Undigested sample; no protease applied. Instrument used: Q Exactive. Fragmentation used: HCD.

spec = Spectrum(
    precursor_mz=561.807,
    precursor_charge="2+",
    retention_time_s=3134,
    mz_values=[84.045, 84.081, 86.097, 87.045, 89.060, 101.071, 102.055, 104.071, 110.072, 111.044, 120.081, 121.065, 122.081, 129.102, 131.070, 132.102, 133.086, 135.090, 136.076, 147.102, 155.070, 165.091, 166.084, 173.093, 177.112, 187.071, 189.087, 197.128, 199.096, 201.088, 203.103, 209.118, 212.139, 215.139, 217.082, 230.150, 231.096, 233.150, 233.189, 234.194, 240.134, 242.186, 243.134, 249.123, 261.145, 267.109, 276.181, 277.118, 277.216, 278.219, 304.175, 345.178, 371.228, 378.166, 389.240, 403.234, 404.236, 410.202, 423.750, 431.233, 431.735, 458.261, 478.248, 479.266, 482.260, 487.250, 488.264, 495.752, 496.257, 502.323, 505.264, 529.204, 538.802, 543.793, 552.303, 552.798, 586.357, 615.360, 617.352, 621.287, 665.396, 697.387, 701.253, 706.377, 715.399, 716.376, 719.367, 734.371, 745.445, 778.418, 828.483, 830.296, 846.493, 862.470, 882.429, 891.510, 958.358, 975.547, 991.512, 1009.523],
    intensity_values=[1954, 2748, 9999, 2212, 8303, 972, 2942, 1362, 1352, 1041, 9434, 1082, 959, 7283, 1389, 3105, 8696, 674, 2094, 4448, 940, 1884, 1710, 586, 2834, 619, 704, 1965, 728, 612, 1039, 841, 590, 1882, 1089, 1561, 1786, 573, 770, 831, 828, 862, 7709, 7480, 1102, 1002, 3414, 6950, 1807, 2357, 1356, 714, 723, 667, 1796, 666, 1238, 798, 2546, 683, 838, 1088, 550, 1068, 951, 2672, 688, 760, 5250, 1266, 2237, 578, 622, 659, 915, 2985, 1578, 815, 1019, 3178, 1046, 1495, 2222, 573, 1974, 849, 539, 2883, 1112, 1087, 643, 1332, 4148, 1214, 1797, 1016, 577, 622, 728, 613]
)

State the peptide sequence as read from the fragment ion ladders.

A neutral mass of 1121.599 Da follows from the precursor at m/z 561.807 with charge 2+.

y series, C-terminal residue first, counted from water plus a proton (19.018):
y1 132.102: +113.084 = L/I
y2 261.145: +129.043 = E
y3 389.240: +128.095 = K
y4 502.323: +113.083 = L/I
y5 617.352: +115.029 = D
y6 745.445: +128.093 = K
y7 846.493: +101.048 = T
Last y ion to MH+: 276.11 = possibly E + F (order not shown)

Stepping through the b ions from the N-terminus, beginning from a proton (1.007):
b2 277.118: +276.111 = possibly E + F (order not shown)
b3 378.166: +101.048 = T
b5 621.287: +243.121 = possibly D + K, or R + S (order not shown)
b6 734.371: +113.084 = L/I
b7 862.470: +128.099 = K
b8 991.512: +129.042 = E
Step from the final b ion to the whole peptide (MH+ - H2O): 113.08 = L/I

Together the steps give {276.111}TKDLKEL, with each open stretch written as its mass. L = Leu or Ile.

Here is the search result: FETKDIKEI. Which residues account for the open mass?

FE accounts for the 276.111 gap (calc. 276.111).
The peptide's calculated mass is 1121.597 Da.

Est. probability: 99%
Fragment ions:
  84.045 immonium E-18
  84.081 immonium K-17
  86.097 immonium L/I
  102.055 immonium E
  120.081 immonium F
  132.102 y1
  203.103 ET-28 internal
  212.139 TK-18 internal
  230.150 TK internal
  231.096 ET internal
  242.186 IK internal
  243.134 y2-18
  249.123 a2
  261.145 y2
  277.118 b2
  345.178 TKD internal
  371.228 y3-18
  378.166 b3
  389.240 y3
  423.750 y7^2+
  431.735 b7^2+
  458.261 TKDI internal
  479.266 y8-18^2+
  487.250 b8-18^2+
  496.257 b8^2+
  502.323 y4
  552.798 p-18^2+
  617.352 y5
  621.287 b5
  706.377 a6
  734.371 b6
  745.445 y6
  828.483 y7-18
  846.493 y7
  862.470 b7
  991.512 b8
Probably mixed in: HEFDGDEQF, charge 2, m/z 562.22; its peaks: b2 267.109, b4 529.204, b6 701.253, b7 830.296, b8 958.358